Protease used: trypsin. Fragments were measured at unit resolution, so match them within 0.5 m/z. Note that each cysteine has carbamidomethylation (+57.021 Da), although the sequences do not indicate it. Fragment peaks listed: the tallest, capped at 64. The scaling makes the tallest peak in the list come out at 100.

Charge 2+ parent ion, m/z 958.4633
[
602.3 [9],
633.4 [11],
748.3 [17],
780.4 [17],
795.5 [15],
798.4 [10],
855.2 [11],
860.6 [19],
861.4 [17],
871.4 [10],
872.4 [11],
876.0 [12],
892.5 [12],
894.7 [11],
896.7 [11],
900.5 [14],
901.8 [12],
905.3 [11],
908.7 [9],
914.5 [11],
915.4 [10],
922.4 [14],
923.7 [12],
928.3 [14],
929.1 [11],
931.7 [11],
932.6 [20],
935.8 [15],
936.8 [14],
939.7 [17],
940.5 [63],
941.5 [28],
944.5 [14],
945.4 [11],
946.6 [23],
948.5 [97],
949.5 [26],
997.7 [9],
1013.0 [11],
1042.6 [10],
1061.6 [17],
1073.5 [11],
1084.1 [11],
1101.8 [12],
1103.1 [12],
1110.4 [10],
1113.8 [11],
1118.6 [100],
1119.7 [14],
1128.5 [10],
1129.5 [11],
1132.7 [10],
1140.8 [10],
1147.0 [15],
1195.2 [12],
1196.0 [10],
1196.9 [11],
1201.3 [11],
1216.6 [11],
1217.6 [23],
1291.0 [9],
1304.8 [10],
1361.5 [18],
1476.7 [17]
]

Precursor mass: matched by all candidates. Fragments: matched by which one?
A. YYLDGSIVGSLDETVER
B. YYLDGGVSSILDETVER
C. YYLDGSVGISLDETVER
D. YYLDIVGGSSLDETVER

Answer C: YYLDGSVGISLDETVER. Matched b and y ions per candidate: 9 for A, 9 for B, 13 for C and 7 for D.

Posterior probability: 99%
Peak assignments: 633.4 [y5]; 748.3 [y6]; 861.4 [y7]; 948.5 [y8]; 1061.6 [y9]; 1118.6 [y10]; 1217.6 [y11]; 1304.8 [y12]; 1361.5 [y13]; 1476.7 [y14]; 795.5 [y15^2+]; 798.4 [b7]; 780.4 [b7-18]; 940.5 [a9]; 1119.7 [y10 isotope]